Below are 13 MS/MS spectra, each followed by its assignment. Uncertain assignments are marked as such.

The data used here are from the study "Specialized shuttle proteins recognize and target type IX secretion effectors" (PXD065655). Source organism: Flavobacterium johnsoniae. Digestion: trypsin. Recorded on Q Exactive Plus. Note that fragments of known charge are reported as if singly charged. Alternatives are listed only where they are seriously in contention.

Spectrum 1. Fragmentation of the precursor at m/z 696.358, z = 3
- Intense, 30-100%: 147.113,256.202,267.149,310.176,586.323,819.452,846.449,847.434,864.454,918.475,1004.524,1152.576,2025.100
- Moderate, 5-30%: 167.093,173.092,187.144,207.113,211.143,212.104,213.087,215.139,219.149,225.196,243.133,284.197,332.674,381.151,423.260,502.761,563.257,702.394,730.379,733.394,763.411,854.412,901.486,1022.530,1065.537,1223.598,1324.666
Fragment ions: y1 +K = 147.11; y2 +Y = 310.18; y3 +L = 423.26; y4 +Y = 586.32; y5 +F = 733.39; y6 +N = 847.43; y7 +A = 918.48; y8 +F = 1065.54; y9 +S = 1152.58; y10 +A = 1223.60; y11 +T = 1324.67; b2 +[Carbamidomethyl]-II = 284.20; b6^2 = 332.67; b7 +V = 763.41; b8 +T = 864.45; b10 +AS = 1022.53; b8-H2O = 846.45; b10-H2O = 1004.52; b10-H2O^2 = 502.76; a2 = 256.20; internal TA = 173.09; internal AGHD = 381.15
Matches: {"[Carbamidomethyl]-IIAGHDVTASFANFYLYK": 0.60, "something else": 0.40}

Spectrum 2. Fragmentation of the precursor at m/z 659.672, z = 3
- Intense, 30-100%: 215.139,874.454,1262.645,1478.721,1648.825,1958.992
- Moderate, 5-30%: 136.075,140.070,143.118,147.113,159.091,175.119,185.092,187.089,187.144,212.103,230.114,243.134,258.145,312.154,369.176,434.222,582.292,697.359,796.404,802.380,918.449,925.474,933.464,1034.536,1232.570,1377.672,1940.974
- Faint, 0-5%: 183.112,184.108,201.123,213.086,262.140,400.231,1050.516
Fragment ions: y1 +R = 175.12; y4 +PGA = 400.23; y9 = 1034.54; y10^2 +E = 582.29; y11 +V = 1262.65; y12 +D = 1377.67; y13 +T = 1478.72; y14^2 +L = 796.40; y15 +G = 1648.83; y16^2 +V = 874.45; b2 +QT = 230.11; y8-NH3 = 918.45; b2-H2O = 212.10; b2-NH3 = 213.09; b3-NH3 = 312.15; b4-NH3 = 369.18; internal TV-H2O = 183.11; internal LT-CO = 187.14; internal TV = 201.12; internal LT = 215.14; internal TVG = 258.15; imm. Y = 136.08
Matches: {"QTVGLTDVEVTYS[Formyl]RPGAR": 0.85, "QTVGLTDVEVT[Formyl]YSRPGAR": 0.05}
The site of the modification is ambiguous.
Backbone bonds with an ion: 10 of 17
Order not fixed by the main ion series: Q1-T2, V10-R14, P15-A17

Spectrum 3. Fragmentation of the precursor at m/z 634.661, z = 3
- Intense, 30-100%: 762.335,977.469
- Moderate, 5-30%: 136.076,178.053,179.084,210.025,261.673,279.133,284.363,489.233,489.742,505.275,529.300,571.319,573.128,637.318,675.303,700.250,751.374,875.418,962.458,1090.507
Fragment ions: y5 = 675.30; y6 +S = 762.34; y7 +I = 875.42; y8 +S = 962.46; y9 +Q = 1090.51; b5 = 571.32; b9-H2O^2 = 505.28
Matches: {"KQISNLQQSISDAE[Carbamidomethyl]QR": 0.30, "KQISNLQQSISD[Carbamidomethyl]AEQR": 0.10, "something else": 0.60}
The site of the modification is ambiguous.

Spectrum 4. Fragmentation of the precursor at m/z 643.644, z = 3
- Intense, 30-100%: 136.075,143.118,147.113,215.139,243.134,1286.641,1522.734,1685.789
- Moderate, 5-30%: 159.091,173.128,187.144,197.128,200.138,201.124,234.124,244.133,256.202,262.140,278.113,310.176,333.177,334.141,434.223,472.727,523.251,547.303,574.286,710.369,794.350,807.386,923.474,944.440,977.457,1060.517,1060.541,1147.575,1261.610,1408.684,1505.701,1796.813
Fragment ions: y1 +K = 147.11; y3^2 +IL = 187.14; y5^2 +DM = 310.18; y8 +NDE = 977.46; y12^2 = 794.35; a2 = 200.14; imm. Y = 136.08
Matches: {"NIIFHYYNDEDMILK picked at isotope +1": 0.15, "N[Deamidated]IIFHYYNDEDMILK": 0.15, "something else": 0.70}
A deamidated peptide is hard to tell from a heavier isotope of the unmodified one.

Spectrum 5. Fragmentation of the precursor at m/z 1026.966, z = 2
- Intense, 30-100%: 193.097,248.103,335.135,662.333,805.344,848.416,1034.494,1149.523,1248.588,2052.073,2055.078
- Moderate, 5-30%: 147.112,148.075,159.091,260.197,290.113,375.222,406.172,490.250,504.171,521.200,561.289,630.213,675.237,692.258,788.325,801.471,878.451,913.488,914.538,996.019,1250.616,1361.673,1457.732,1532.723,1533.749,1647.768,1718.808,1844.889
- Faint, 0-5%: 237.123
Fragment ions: y1 +K = 147.11; y2 +L = 260.20; y3 +D = 375.22; y4 +D = 490.25; y5 +A = 561.29; y6 +T = 662.33; y7 +W = 848.42; y8 +W = 1034.49; y9 +D = 1149.52; y10 +V = 1248.59; y11 +L = 1361.67; y13 +GN = 1532.72; y14 +D = 1647.77; y15 +A = 1718.81; b2 +[Carbamidomethyl]-YN = 335.14; b3 +A = 406.17; b4 +D = 521.20; b6 +GN = 692.26; b7 +L = 805.34; b4-NH3 = 504.17; b6-NH3 = 675.24; b7-NH3 = 788.33; a1 = 193.10; imm. W = 159.09
Matches: {"[Carbamidomethyl]-YNADGNLVDWWTADDLK": 0.30, "something else": 0.70}

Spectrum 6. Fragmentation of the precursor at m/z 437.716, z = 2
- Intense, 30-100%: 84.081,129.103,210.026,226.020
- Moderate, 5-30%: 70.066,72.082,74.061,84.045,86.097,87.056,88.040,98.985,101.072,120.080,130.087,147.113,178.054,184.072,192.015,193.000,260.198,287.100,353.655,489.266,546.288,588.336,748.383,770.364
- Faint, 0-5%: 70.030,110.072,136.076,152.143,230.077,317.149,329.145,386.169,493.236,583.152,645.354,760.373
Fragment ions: y1 +K = 147.11; y2 +L = 260.20; y4 +ND = 489.27; y5 +V = 588.34; y6 +D[Carbamidomethyl] = 760.37; b2 +ND[Carbamidomethyl] = 287.10; b3 +V = 386.17; y1-H2O = 129.10; y1-NH3 = 130.09; a1 = 87.06; internal VND = 329.15; imm. V = 72.08; imm. K-NH3 = 84.08; imm. L/I = 86.10; imm. D = 88.04
Matches: {"ND[Carbamidomethyl]VNDLK": 0.35, "[Carbamidomethyl]-NDVNDLK": 0.25, "NDVND[Carbamidomethyl]LK": 0.15, "something else": 0.25}
The site of the modification is ambiguous.

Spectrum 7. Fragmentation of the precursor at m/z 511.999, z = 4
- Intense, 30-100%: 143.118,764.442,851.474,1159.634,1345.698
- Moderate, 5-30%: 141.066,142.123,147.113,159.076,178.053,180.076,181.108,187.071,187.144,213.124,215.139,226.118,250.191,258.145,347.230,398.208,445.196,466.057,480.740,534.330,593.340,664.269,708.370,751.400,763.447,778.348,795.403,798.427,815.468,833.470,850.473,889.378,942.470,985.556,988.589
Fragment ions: y1 +K = 147.11; y4 +FK[Carbamidomethyl]N = 593.34; y5 +D = 708.37; y6 +S = 795.40; y6^2 = 398.21; y7 +F = 942.47; b2 +LT = 215.14; a2 = 187.14
Matches: {"LTPEHQGDPQFSDFK[Carbamidomethyl]NK": 0.25, "LTPEHQGDPQFSD[Carbamidomethyl]FKNK": 0.10, "something else": 0.65}
The site of the modification is ambiguous.

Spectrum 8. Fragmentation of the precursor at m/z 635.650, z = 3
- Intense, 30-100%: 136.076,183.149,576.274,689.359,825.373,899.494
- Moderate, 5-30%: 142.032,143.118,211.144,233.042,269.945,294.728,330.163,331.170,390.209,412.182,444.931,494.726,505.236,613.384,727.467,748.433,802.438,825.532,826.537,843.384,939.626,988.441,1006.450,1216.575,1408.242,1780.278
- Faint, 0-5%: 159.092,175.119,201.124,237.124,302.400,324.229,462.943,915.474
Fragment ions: y1 +R = 175.12; y3 +TN = 390.21; y4 +D = 505.24; y5 +A = 576.27; y6 +L = 689.36; y7 +I = 802.44; y8 +P = 899.49; b9 = 843.38; b10 +Y = 1006.45; b12 +PI = 1216.58; b9-H2O = 825.37; b10-H2O = 988.44; internal PI-CO = 183.15; internal VT = 201.12; internal PI = 211.14; internal PIL = 324.23; imm. Y = 136.08
Matches: {"NN[Deamidated]GGIEGVTYPILADTNR": 0.60, "N[Deamidated]NGGIEGVTYPILADTNR": 0.30}
The site of the modification is ambiguous.

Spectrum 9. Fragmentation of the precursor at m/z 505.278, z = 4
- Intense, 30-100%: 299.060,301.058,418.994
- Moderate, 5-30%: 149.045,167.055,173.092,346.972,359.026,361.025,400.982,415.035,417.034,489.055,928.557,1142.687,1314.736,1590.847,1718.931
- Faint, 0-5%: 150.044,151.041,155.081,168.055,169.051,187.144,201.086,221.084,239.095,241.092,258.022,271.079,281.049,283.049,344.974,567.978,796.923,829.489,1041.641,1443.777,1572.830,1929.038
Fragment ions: y6 = 829.49; y7 +V = 928.56; y8 +L = 1041.64; y9 +T = 1142.69; y11 +GD = 1314.74; y12 +E = 1443.78; y13 +F = 1590.85; y14 +K = 1718.93; b2 +AE = 201.09; b14 = 1572.83; y16-H2O = 1929.04; a2 = 173.09
Matches: {"AEVKFEGDTLVNRIE[Carbamidomethyl]LK": 0.70, "something else": 0.30}

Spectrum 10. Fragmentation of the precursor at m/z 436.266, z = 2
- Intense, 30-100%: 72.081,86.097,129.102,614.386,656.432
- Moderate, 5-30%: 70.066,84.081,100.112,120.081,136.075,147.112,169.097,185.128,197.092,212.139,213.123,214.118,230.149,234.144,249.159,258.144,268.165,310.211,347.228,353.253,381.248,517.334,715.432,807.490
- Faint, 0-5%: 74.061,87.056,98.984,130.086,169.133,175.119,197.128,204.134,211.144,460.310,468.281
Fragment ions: y1 +K = 147.11; y2 +S = 234.14; y3 +I = 347.23; y5 +LG = 517.33; y6 +P = 614.39; y7 +T = 715.43; b2 +[Carbamidomethyl]-VT = 258.14; b4 +PL = 468.28; y1-NH3 = 130.09; a1 = 129.10; a2 = 230.15; internal PL = 211.14; internal PLG = 268.17; internal PLGI = 381.25; imm. P = 70.07; imm. V = 72.08; imm. T = 74.06; imm. K-NH3 = 84.08; imm. L/I = 86.10
Matches: {"[Carbamidomethyl]-VTPLGISK": 0.85, "something else": 0.15}
Backbone bonds with an ion: 7 of 7
Order not fixed by the main ion series: none

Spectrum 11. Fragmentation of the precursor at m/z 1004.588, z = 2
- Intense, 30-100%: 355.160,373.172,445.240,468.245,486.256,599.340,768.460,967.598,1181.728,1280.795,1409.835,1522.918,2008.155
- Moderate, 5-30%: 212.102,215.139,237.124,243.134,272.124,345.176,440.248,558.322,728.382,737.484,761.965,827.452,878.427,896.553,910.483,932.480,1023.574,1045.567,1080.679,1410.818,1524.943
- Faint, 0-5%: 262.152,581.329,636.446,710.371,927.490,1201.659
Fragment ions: y4 = 445.24; y5 +L = 558.32; y7 +PI = 768.46; y8 +K = 896.55; y9 +A = 967.60; y10 +L = 1080.68; y11 +T = 1181.73; y12 +V = 1280.80; y13 +E = 1409.84; y14 +L = 1522.92; y14^2 = 761.97; b3 +[Formyl]-VSG = 272.12; b4 +T = 373.17; b5 +I = 486.26; b6 +L = 599.34; b7 +E = 728.38; b8 +V = 827.45; b4-H2O = 355.16; b5-H2O = 468.25; b6-H2O = 581.33; b7-H2O = 710.37; b9-H2O = 910.48; b10-H2O = 1023.57; a4 = 345.18; internal PN = 212.10; internal TI = 215.14; internal LE = 243.13
Matches: {"[Formyl]-VSGTILEVTLAKPILPNSK": 0.80, "VS[Formyl]GTILEVTLAKPILPNSK": 0.10}
The site of the modification is ambiguous.

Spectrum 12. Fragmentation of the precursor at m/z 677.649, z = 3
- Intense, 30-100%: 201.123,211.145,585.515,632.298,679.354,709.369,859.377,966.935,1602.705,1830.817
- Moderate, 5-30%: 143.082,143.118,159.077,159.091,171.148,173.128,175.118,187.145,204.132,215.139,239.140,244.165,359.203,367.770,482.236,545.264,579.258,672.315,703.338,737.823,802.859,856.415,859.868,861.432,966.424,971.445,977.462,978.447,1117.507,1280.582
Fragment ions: y1 +R = 175.12; y4 +YSG = 482.24; y7 +GAV = 709.37; y8 +F = 856.42; y9 +D = 971.45; y12 +GDH = 1280.58; y14^2 +GH = 737.82; y16^2 +D[Carbamidomethyl]A = 859.38; y17 +L = 1830.82; y18^2 +T = 966.42; b2 +VT = 201.12; b11-H2O^2 = 579.26; a2 = 173.13
Matches: {"VTLD[Carbamidomethyl]AGHGDHDFGAVYSGR": 0.35, "VTLDAGH[Carbamidomethyl]GDHDFGAVYSGR": 0.30, "VTLDAGHGDH[Carbamidomethyl]DFGAVYSGR": 0.05, "VTLDAGHGD[Carbamidomethyl]HDFGAVYSGR": 0.05, "something else": 0.25}
The site of the modification is ambiguous.

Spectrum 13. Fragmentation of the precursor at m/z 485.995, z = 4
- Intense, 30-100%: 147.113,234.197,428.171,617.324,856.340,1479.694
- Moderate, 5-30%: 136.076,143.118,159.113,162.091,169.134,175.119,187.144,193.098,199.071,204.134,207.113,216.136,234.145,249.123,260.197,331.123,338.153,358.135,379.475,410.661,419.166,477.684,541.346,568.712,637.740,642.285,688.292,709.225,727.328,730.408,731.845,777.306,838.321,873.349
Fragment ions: none
Matches: unassigned